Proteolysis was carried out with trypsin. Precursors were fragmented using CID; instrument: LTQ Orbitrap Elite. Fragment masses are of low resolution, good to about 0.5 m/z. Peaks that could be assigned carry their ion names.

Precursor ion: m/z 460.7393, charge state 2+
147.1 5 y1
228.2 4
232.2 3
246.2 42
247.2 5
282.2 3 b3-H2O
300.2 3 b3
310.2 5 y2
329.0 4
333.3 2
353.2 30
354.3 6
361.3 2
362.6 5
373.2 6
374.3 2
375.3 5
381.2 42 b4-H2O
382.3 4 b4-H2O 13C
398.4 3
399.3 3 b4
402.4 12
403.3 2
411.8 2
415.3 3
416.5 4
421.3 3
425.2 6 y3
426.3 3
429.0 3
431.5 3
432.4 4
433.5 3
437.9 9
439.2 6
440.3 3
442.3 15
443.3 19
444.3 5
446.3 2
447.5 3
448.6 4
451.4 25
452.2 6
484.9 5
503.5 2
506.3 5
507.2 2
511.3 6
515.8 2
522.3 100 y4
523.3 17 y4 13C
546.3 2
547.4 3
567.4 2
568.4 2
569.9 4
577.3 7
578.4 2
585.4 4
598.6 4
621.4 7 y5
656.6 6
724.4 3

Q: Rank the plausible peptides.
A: EGIVPDYK (confident, 98%)

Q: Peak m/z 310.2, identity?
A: Assignment for m/z 310.2: y2, i.e. the last 2 residues (YK), charge 1+.